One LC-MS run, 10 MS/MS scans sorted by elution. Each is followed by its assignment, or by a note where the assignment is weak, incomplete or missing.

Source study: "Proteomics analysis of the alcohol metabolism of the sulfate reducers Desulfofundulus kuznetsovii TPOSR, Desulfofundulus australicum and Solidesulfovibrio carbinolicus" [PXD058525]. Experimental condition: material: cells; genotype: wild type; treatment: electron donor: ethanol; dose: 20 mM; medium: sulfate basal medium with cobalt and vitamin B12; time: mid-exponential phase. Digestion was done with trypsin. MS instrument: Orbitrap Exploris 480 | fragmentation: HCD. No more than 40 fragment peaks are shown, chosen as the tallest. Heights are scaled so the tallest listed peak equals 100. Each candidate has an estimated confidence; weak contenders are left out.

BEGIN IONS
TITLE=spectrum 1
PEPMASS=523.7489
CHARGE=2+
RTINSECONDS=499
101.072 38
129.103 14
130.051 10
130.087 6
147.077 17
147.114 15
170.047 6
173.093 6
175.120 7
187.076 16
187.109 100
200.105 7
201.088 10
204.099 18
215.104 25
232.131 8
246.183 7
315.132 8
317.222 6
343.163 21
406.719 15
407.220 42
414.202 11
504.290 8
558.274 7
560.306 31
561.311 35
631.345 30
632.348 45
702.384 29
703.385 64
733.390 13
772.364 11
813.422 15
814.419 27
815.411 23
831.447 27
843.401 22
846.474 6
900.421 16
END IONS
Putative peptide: DGDRLASGAGQ, probability 90%
Peak identities: 147.08 (y1), 204.10 (y2), 772.36 (b8), 843.40 (b9), 900.42 (b10), 130.05 (y1-17), 187.08 (y2-17), 315.13 (y4-17), 815.41 (a9), 101.07 (imm. Q)

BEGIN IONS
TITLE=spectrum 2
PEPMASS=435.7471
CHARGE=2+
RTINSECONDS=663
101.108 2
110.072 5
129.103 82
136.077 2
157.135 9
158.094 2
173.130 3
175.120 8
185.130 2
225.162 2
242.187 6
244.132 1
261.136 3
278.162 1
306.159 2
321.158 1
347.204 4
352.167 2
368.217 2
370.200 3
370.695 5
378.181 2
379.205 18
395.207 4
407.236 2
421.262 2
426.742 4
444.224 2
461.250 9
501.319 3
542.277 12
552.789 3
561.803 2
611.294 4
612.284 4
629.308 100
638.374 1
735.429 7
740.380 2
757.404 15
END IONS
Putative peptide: IKSFGYR, probability 99%
Peak identities: 175.12 (y1), 395.21 (y3), 542.28 (y4), 629.31 (y5), 757.40 (y6), 379.21 (y6^2), 242.19 (b2), 158.09 (y1-17), 321.16 (y2-17), 378.18 (y3-17), 611.29 (y5-18), 612.28 (y5-17), 740.38 (y6-17), 370.20 (y6-18^2), 370.70 (y6-17^2), 225.16 (b2-17), 426.74 (prec-18^2), 101.11 (imm. K), 136.08 (imm. Y)

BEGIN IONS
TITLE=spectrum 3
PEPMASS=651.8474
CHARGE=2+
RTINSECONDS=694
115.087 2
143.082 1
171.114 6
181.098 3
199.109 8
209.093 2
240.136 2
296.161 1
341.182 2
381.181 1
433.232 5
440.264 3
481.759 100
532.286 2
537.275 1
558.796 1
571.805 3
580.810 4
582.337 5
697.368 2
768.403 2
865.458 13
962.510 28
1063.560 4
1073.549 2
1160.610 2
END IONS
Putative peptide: AAPTPPADAAPAPR, probability 99%
Peak identities: 440.26 (y4), 582.34 (y6), 697.37 (y7), 768.40 (y8), 865.46 (y9), 433.23 (y9^2), 962.51 (y10), 481.76 (y10^2), 1063.56 (y11), 532.29 (y11^2), 1160.61 (y12), 580.81 (y12^2), 143.08 (b2), 240.14 (b3), 341.18 (b4), 571.81 (y12-18^2), 115.09 (a2), 171.11 (int. PT-28), 181.10 (int. PT-18), 199.11 (int. PT), 296.16 (int. PTP), 381.18 (int. PPAD)

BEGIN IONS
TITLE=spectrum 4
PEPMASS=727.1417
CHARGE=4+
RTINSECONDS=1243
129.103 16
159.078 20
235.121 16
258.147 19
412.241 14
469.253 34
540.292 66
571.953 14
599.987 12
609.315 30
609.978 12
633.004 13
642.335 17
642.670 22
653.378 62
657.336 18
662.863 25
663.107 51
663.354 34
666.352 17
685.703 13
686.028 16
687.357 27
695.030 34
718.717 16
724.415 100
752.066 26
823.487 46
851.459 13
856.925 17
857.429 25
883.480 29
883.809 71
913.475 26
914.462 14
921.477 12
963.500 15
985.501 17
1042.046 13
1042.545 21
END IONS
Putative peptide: TGVPHDVLNAKNHEKEAEIVALAGHAGK, probability 90%
Peak identities: 469.25 (y5), 540.29 (y6), 653.38 (y7), 724.42 (y8), 823.49 (y9), 412.24 (y9^2), 883.48 (y25^3), 662.86 (y25^4), 159.08 (b2), 258.15 (b3), 985.50 (b18^2), 657.34 (b18^3), 1042.05 (b19^2), 695.03 (b19^3), 129.10 (y1-18), 235.12 (int. PH), 883.81 (y25^3+i), 1042.55 (b19^2+i)

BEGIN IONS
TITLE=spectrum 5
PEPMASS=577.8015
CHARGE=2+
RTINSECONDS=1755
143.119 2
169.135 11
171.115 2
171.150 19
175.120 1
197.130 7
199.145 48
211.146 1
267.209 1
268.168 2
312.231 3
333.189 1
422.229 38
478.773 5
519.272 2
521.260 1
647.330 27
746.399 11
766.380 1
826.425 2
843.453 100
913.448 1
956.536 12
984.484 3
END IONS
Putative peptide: AVAFEEFVSR, probability 90%
Peak identities: 175.12 (y1), 766.38 (y6), 913.45 (y7), 984.48 (y8), 171.12 (b2), 143.12 (a2)
Further peaks fit a co-eluting peptide: VVIPVAGWGTR (2+), giving 199.15 (b2), 312.23 (b3), 333.19 (y3), 519.27 (y4), 647.33 (y6), 746.40 (y7), 843.45 (y8), 956.54 (y9)

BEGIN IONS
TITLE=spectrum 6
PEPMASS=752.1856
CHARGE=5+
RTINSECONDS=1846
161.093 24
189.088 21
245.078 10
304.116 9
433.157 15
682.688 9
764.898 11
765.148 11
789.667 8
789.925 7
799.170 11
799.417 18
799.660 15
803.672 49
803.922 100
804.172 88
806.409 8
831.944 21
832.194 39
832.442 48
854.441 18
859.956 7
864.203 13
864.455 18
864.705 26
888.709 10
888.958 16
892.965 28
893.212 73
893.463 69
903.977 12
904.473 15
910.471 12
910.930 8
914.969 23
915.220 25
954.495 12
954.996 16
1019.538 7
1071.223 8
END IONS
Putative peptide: TSDEIGVAALRGGDVVGDHTVYFFGPGERIEVTHR, probability 60%
Peak identities: 854.44 (y14^2), 903.98 (y15^2), 954.50 (y16^2), 1071.22 (y30^3), 189.09 (b2), 304.12 (b3), 433.16 (b4), 799.42 (b17^2), 161.09 (a2), 904.47 (y15^2+i), 955.00 (y16^2+i)

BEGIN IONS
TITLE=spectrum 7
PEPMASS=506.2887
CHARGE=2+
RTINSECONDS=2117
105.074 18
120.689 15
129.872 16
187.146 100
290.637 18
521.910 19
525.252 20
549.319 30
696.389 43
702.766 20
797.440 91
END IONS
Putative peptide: TLTFNIFR, probability 90%
Peak identities: 549.32 (y4), 696.39 (y5), 797.44 (y6), 187.15 (a2)

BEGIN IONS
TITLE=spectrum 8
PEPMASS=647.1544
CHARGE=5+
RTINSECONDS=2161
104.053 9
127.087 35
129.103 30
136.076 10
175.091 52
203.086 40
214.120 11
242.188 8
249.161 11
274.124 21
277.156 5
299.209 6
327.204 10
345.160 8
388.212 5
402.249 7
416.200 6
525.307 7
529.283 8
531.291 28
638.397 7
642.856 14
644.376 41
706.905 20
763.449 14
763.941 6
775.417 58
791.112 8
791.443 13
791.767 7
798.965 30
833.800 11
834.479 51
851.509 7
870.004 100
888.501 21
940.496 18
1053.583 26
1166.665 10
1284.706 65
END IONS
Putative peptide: YLVDEIQDVYRFQGVGINDKHIEIIVR, probability 60%
Peak identities: 791.11 (y20^3), 833.80 (y21^3), 277.16 (b2), 249.16 (a2), 136.08 (imm. Y), 791.44 (y20^3+i)
Further peaks fit a co-eluting peptide: AMAAALKPGEILMLENLR (3+), giving 203.09 (b2), 274.12 (b3), 345.16 (b4), 402.25 (y3), 529.28 (b6), 531.29 (y4), 644.38 (y5), 775.42 (y6), 888.50 (y7), 940.50 (b10), 1053.58 (b11), 1166.67 (b12), 1284.71 (y11)

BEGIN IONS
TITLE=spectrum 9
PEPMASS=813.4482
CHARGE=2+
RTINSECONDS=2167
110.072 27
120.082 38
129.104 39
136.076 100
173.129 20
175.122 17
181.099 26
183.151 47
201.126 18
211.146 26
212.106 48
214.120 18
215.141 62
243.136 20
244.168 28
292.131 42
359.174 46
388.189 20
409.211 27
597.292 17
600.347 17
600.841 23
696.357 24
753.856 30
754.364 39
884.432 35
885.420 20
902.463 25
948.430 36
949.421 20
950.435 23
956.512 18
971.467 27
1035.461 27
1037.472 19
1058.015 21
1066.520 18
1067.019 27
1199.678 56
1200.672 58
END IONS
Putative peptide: EPVTPEQLEVIFPK, probability 60%
Peak identities: 244.17 (y2), 1199.68 (y10), 600.35 (y10^2), 129.10 (y1-18), 409.21 (b4-18), 120.08 (imm. F), 1200.67 (y10+i)

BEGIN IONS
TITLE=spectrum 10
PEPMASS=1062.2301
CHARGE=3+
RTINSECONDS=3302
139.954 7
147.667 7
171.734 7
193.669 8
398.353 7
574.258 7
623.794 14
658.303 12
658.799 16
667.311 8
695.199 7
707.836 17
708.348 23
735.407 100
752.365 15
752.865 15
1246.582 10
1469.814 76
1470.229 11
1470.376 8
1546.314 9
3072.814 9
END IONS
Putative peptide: MSSGELGATAQNVSVAVLPPDVVAEVNAIFAK, probability 60%
Peak identities: 1469.81 (y14), 735.41 (y14^2), 1246.58 (b13)